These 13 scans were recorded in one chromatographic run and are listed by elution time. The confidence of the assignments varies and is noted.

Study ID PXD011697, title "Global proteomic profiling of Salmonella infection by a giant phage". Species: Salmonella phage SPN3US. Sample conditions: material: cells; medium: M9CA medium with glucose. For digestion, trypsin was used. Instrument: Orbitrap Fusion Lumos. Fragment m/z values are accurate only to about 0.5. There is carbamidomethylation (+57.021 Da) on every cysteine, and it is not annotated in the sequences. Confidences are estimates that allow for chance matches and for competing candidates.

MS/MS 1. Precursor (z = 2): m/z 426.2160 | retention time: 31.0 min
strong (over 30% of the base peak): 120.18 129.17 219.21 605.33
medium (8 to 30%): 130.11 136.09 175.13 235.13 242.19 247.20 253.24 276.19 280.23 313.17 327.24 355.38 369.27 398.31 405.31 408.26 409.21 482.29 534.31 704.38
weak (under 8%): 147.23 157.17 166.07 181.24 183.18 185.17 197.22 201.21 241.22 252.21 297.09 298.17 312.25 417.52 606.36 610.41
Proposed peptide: FVAEETR
Est. probability: 95%
Precursor mass error: -1.2 ppm; Neutral mass: 850.417 Da
Fragment assignments:
y1-H2O 157.17
y1 175.13
a2 219.21
b2 247.20
y2 276.19
y3 405.31
y4 534.31
y5 605.33
y5+i 606.36
y6 704.38

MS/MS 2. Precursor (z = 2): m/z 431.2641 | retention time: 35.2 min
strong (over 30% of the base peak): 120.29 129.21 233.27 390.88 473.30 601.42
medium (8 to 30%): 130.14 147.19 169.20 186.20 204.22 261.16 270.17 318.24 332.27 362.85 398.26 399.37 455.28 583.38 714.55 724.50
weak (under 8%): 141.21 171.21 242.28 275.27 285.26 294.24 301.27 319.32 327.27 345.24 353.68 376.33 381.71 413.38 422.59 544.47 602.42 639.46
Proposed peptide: no reliable match
Neutral mass: 860.514 Da

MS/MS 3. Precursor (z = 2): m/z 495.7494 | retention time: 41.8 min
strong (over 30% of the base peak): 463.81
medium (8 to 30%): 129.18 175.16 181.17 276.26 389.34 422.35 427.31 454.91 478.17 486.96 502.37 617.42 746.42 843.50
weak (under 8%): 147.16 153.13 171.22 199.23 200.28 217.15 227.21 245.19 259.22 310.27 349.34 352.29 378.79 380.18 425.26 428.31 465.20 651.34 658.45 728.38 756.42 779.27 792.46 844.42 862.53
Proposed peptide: M[+15.9949]PEDLLTR
Est. probability: 99%
Precursor mass error: -0.9 ppm; Neutral mass: 989.484 Da
Fragment assignments:
y1 175.16
a2 217.15
b2-H2O 227.21
b2 245.19
y2-NH3 259.22
y2 276.26
y3 389.34
y7(2+) 422.35
p-H2O(2+) 486.96
y4 502.37
y5 617.42
y6-H2O 728.38
y6 746.42
y7 843.50
y7+i 844.42

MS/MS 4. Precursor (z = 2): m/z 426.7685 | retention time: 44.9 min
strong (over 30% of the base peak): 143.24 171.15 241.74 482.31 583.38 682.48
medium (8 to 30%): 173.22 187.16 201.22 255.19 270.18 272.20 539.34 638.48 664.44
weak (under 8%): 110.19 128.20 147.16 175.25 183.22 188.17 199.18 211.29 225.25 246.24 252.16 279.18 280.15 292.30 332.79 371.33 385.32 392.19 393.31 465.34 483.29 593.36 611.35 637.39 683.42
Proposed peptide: AVVTPLPR
Est. probability: 98%
Precursor mass error: -0.5 ppm; Neutral mass: 851.522 Da
Fragment assignments:
a2 143.24
b2 171.15
y1 175.25
y4(2+) 241.74
b3-H2O 252.16
y2-NH3 255.19
b3 270.18
y2 272.20
y5(2+) 292.30
b4 371.33
y3 385.32
y4-NH3 465.34
y4 482.31
y4+i 483.29
y5 583.38
y6-H2O 664.44
y6 682.48
y6+i 683.42

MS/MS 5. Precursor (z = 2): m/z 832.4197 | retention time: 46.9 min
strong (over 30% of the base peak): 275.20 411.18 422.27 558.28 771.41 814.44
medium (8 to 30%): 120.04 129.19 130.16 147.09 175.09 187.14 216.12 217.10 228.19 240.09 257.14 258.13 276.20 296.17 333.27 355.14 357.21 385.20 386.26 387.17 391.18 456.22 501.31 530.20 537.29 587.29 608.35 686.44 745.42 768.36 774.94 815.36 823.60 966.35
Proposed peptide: not identified
Neutral mass: 1662.825 Da

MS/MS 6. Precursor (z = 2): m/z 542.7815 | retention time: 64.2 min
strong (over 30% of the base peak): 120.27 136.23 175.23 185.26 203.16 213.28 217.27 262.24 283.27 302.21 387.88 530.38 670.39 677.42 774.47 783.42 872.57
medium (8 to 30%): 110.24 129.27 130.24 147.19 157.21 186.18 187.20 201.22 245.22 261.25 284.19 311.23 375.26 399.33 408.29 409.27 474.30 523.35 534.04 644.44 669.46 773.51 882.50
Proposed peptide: YFPFGGLQR
Est. probability: 85%
Close rivals: another sequence or form, probability 15%
Precursor mass error: -1.6 ppm; Neutral mass: 1083.548 Da
Fragment assignments:
imm. F 120.27
y1-H2O 157.21
y1 175.23
a2 283.27
b2 311.23
y7(2+) 387.88
y3-NH3 399.33
b3 408.29
y5 530.38
p-H2O(2+) 534.04
b6 669.46
y6 677.42
y7 774.47
a8 882.50

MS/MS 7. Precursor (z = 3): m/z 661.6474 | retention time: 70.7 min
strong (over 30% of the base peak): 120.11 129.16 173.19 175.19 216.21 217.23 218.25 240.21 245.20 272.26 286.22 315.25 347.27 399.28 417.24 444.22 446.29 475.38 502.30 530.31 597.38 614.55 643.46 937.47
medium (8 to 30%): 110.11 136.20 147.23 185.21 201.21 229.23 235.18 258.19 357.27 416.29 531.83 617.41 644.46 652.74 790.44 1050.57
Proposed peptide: unassigned
Neutral mass: 1981.920 Da

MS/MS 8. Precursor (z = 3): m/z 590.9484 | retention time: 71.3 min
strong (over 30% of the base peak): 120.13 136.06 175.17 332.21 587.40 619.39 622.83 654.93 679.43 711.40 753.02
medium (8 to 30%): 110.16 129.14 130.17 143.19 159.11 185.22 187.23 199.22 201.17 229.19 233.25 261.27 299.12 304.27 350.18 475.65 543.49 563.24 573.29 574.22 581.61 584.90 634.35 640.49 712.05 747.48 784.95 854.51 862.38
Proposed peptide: DSFLASLTEAEREM[+15.9949]R
Est. probability: 90%
Precursor mass error: -1.2 ppm; Neutral mass: 1769.823 Da
Fragment assignments:
imm. F 120.13
y1 175.17
y4(2+) or y2-H2O 304.27
b3-H2O 332.21
b3 350.18
y10(2+) 619.39
y11(2+) 654.93
y12(2+) 711.40
y13(2+) 784.95

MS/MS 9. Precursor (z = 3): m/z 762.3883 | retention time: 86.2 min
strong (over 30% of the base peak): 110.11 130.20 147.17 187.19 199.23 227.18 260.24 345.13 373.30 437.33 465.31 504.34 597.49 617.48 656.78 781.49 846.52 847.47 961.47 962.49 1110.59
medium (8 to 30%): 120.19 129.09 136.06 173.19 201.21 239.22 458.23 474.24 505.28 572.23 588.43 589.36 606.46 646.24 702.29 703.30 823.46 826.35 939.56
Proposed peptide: LLYENDQIYGVKCADEIIK via the M+1 peak
Est. probability: 80%
Close rivals: another sequence or form, probability 20%
Neutral mass: 2284.143 Da (M+1 peak)
Fragment assignments:
y1-H2O 129.09
imm. Y 136.06
y1 147.17
y3(2+) 187.19
a2 199.23
b2 227.18
y2 260.24
y3 373.30
y15(3+) 589.36
y5 617.48
y14(2+) 826.35

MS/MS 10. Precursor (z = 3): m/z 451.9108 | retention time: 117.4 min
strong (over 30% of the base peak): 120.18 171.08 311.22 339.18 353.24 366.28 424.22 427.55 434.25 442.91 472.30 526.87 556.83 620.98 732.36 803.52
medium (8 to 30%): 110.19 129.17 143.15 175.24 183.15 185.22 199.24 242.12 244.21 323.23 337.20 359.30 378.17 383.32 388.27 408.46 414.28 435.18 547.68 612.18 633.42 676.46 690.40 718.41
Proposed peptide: unassigned
Neutral mass: 1352.711 Da

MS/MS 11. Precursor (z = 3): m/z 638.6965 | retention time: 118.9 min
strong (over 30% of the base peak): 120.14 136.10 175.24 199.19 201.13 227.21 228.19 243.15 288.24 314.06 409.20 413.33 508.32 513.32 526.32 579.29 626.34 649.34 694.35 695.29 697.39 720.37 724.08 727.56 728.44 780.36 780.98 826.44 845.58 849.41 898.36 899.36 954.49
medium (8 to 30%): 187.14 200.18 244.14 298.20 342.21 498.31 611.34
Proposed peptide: unknown
Neutral mass: 1913.068 Da

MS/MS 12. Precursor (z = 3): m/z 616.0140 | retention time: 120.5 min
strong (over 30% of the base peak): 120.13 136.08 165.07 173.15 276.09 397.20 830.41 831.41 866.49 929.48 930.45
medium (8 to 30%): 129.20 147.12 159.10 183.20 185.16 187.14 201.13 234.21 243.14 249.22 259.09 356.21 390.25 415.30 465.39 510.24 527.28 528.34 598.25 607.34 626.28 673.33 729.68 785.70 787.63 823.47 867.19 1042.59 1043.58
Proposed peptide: no reliable match
Neutral mass: 1845.020 Da

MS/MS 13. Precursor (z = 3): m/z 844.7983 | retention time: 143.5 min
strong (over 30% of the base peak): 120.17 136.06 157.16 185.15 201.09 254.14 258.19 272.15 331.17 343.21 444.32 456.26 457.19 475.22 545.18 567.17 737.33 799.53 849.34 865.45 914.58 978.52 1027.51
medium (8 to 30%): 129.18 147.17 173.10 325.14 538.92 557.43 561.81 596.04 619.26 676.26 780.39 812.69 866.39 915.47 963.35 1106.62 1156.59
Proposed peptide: unidentified
Neutral mass: 2531.373 Da